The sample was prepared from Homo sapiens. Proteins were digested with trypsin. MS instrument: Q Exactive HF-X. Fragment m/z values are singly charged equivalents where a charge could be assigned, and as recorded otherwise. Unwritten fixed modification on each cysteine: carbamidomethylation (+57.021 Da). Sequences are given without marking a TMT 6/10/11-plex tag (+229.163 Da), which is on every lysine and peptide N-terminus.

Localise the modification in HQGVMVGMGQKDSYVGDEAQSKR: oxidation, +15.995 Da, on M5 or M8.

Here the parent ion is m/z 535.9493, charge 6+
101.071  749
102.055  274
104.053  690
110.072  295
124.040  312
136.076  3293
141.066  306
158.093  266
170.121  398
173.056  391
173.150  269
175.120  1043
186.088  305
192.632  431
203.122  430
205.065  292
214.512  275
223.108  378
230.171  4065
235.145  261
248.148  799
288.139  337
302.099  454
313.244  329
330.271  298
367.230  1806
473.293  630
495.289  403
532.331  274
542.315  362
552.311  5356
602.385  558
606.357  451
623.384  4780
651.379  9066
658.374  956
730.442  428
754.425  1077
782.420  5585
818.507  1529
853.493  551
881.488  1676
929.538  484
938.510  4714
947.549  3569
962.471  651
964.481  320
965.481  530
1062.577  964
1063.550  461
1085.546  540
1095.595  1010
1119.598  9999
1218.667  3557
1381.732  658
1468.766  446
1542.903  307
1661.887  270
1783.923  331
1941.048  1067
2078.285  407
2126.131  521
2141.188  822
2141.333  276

Ion(s) b5 at 782.420, b6 at 881.488 and b7 at 938.510: match for M8, no match for M5. The site of modification is M8; the peptide is HQGVMVGM[+15.9949]GQKDSYVGDEAQSKR.

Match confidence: confident, 99%
Ions assigned: 101.071: Imm-Q | 102.055: Imm-E | 104.053: Imm-M | 110.072: Imm-H | 136.076: Imm-Y | 158.093: y1-NH3 | 173.056: int(GD) | 175.120: y1 | 186.088: int(QG) | 205.065: int(GM[+15.9949]) | 230.171: cleaved tag | 248.148: b2²⁺ | 288.139: int(GVM) | 302.099: int(GDE) | 367.230: b1 | 473.293: int(KD) | 495.289: b2 | 552.311: b3 | 602.385: y3-NH3 | 623.384: a4 | 651.379: b4 | 658.374: int(GQKD) | 730.442: y4-NH3 | 754.425: a5 | 782.420: b5 | 818.507: y5 | 853.493: a6 | 881.488: b6 | 929.538: y6-H2O | 938.510: b7 | 947.549: y6 | 1062.577: y7 | 1085.546: b8 | 1119.598: y8 | 1218.667: y9 | 1381.732: y10 | 1468.766: y11 | 1941.048: y13 | 2126.131: y15